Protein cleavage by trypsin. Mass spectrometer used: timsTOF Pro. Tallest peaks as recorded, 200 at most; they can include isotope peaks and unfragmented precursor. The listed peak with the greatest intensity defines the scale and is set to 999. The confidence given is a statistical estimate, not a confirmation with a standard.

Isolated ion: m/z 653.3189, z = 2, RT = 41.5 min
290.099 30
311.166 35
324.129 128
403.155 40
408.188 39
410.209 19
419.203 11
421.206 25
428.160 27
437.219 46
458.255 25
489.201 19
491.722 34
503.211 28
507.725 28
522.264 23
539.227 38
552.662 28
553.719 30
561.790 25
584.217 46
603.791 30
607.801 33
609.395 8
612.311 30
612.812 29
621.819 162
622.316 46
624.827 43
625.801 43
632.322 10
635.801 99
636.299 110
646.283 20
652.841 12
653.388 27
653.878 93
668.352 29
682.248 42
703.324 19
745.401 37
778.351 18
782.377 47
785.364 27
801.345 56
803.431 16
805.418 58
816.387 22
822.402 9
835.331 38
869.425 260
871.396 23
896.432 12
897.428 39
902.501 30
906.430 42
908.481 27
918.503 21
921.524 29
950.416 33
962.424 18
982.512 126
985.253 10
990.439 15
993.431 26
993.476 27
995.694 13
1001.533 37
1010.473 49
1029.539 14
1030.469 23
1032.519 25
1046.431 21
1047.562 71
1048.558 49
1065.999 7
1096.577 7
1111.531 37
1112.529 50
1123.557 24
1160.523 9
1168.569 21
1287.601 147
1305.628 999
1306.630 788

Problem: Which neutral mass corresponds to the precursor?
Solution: Taking the proton mass 1.00728 off the m/z and then multiplying by 2 gives 1304.623 Da.

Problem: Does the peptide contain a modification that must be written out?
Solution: Yes: oxidation on M8.

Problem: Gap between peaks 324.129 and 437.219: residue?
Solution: The residue mass of leucine or isoleucine (L/I) is 113.084, which matches the gap of 113.090.

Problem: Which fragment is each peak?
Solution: 1305.628 precursor+ | 1306.630 precursor+ isotope | 869.425 y8+ | 324.129 b3+ | 982.512 y9+ | 805.418 y8-CH4SO+ | 1112.529 y10+ isotope | 782.377 y7+ | 437.219 b4+ | 1111.531 y10+ | 668.352 y6+ | 918.503 y9-CH4SO+ | 1046.431 b10+ | 778.351 b8-CH4SO+ | 419.203 b4-H2O+

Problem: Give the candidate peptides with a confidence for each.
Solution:
  GHELSNGM[+15.9949]FGIK, secure

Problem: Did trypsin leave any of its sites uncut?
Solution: Zero.

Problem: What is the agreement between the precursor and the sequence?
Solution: A theoretical m/z of 653.3164 puts the error at +3.8 ppm.